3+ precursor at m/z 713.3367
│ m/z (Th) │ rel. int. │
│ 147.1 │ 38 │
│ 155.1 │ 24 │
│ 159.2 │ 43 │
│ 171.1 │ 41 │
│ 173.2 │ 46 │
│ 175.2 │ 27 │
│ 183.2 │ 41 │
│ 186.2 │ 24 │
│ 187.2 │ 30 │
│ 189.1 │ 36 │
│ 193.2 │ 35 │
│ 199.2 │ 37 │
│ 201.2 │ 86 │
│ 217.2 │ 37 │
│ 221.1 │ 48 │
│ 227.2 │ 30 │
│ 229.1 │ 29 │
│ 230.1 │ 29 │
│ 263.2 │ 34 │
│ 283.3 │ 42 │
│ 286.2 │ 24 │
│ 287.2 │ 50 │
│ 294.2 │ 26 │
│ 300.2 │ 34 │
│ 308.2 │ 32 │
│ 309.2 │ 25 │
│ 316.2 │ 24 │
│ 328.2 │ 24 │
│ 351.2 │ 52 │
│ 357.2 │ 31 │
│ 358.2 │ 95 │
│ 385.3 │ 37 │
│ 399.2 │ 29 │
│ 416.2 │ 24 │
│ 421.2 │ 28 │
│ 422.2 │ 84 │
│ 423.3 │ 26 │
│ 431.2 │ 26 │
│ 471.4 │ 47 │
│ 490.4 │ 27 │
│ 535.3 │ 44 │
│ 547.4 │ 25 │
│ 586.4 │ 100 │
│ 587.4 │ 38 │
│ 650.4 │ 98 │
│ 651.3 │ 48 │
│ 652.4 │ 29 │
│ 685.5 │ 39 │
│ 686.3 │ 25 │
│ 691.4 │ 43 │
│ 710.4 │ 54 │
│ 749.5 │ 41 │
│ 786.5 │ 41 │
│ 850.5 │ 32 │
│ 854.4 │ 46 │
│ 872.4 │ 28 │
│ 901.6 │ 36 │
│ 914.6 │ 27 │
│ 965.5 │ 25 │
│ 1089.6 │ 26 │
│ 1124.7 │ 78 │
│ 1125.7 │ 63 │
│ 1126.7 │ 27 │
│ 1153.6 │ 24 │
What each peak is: 147.1 y1, 294.2 y2, 351.2 y3, 422.2 y4, 535.3 y5, 650.4 y6, 749.5 y7, 850.5 y8, 965.5 y9, 1153.6 y11, 221.1 b2, 308.2 b3, 872.4 b9, 691.4 b8-H2O, 854.4 b9-H2O, 193.2 a2, 423.3 y4 M+1, 651.3 y6 M+1
Best match: YGSGSLSGYLSTDTVDIAGM[Oxidation]K
Est. probability: 99%
Modified residues: oxidation on M20 | Theoretical neutral mass: 2136.9885 Da | Mass error: -0.1 ppm | Intensity explained: 30% | Backbone bonds with an ion: 13 of 20 | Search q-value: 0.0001 | Source protein: Lysosomal aspartic protease (409341, A0A7M7R743) | Precursor neutral mass: 2136.988 Da

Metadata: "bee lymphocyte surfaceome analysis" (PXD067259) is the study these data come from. Sample species: Apis mellifera. Sample details: material: hemocytes; extract: cell-surface tryptic shaving peptides. Digest: trypsin. MS2 spectra: HCD, acquired on Orbitrap Exploris 240. MS2 resolution: low (0.5 m/z tolerance).